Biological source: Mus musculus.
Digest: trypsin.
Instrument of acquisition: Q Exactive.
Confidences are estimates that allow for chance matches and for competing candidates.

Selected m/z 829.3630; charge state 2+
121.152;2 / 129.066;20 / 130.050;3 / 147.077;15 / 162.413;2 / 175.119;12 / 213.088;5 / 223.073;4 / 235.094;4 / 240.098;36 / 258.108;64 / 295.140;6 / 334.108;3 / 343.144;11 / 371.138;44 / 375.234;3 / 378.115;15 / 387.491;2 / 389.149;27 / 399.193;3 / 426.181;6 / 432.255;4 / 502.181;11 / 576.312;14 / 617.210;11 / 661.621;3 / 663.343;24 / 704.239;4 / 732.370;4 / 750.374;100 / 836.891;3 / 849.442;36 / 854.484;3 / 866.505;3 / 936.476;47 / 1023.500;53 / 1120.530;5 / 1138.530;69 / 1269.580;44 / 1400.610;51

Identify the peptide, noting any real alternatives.
EQMMN(+0.98)SSVSSGSGSLR
Posterior probability: 0.99

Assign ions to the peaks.
175.119: y1; 375.234: y3; 432.255: y4; 576.312: y6; 663.343: y7; 750.374: y8; 849.442: y9; 936.476: y10; 1023.500: y11; 1138.530: y12; 1269.580: y13; 1400.610: y14; 258.108: b2; 389.149: b3; 732.370: y8-H2O; 1120.530: y12-H2O; 240.098: b2-H2O; 371.138: b3-H2O; 502.181: b4-H2O; 617.210: b5-H2O; 704.239: b6-H2O; 334.108: internal MN(+0.98)S; 378.115: internal MMN(+0.98)